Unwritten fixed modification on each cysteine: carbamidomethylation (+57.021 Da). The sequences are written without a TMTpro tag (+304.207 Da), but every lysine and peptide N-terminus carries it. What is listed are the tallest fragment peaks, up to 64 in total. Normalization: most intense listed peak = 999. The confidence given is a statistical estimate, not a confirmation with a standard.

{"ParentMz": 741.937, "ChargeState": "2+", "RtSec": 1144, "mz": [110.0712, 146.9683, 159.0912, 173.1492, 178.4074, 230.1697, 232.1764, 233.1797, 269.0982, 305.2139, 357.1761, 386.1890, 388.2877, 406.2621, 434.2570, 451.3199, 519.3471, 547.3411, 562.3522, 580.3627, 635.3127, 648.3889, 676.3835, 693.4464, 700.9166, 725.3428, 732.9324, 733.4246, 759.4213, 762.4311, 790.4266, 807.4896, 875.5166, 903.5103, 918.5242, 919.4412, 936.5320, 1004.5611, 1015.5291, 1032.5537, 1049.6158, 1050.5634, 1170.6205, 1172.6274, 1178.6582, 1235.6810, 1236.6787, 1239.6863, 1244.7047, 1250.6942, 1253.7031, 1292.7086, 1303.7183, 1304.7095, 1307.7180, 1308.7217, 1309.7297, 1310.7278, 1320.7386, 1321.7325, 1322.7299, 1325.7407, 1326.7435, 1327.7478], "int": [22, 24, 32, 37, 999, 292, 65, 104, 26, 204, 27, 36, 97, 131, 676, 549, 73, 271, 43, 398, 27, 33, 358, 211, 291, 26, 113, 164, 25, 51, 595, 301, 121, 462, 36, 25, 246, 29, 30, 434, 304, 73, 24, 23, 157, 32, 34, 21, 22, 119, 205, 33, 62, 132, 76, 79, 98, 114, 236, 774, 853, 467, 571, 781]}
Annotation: 305.21: tag ion; 357.18: int. IEN; 406.26: a1; 434.26: b1; 451.32: y1; 519.35: a2; 547.34: b2; 562.35: y2-18; 580.36: y2; 648.39: a3; 676.38: b3; 693.45: y3; 732.93: precursor-18(2+); 733.42: precursor-17(2+); 762.43: a4; 790.43: b4; 807.49: y4; 875.52: a5; 903.51: b5; 918.52: y5-18; 936.53: y5; 1004.56: a6; 1015.53: b6-17; 1032.55: b6; 1049.62: y6
Possible peptides:
1. EIENLEK (0.50)
2. EIENIEK (0.50)
Measured neutral mass: 1481.859 Da

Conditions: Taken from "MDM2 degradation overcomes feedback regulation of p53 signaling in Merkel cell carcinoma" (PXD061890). Sample source (organism): Homo sapiens. Digest: trypsin. Run on Orbitrap Fusion Lumos, fragmented with HCD.